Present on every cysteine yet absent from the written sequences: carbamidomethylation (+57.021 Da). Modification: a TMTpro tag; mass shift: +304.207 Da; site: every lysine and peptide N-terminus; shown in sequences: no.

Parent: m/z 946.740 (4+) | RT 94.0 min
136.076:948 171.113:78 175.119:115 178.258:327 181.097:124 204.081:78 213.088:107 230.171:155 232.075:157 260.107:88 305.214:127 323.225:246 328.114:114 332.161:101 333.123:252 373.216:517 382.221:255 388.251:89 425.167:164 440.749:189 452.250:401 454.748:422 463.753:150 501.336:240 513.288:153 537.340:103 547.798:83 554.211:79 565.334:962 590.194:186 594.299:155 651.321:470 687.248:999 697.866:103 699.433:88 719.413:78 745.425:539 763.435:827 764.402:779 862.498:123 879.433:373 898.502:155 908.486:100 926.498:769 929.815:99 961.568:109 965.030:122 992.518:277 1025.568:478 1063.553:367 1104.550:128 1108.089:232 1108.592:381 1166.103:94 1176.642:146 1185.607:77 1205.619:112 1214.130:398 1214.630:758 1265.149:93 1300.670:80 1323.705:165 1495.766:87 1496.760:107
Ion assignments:
mz,ion
175.119,y1
594.299,y5
651.321,y6
764.402,y7
879.433,y8
992.518,y9
1063.553,y10
1176.642,y11
1323.705,y12
1495.766,y14
1108.089,y18++
1214.130,y20++
452.250,b1
565.334,b2
763.435,b4
926.498,b5
1025.568,b6
1185.607,b7
1205.619,y20-NH3++
501.336,b2-CH4SO
699.433,b4-CH4SO
745.425,b4-H2O
862.498,b5-CH4SO
908.486,b5-H2O
961.568,b6-CH4SO
537.340,a2
898.502,a5
171.113,LG internal
204.081,CA-CO internal
213.088,PD internal
232.075,CA internal
260.107,VC internal
333.123,CAT internal
136.076,immonium Y
305.214,tag ion
1108.592,y18++ iso1
1214.630,y20++ iso1
1496.760,y14 iso1
First choice: M(+15.99)LPTYVCATPDGTEKGDFLALDLGGTNFR - confident, 99%
Molecular formula: C155[13C]14H265N37[15N]4O52S2; Monoisotopic mass: 3782.9145 Da; Share of listed intensity explained: 69%; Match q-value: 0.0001; Neutral mass: 3782.931 Da

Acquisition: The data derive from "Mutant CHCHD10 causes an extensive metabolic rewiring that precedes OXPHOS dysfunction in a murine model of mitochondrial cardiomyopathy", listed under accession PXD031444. Organism of origin: Mus musculus. Sample conditions: material: heart. Proteolysis: trypsin. Instrument: Orbitrap Fusion Lumos (fragmentation by HCD).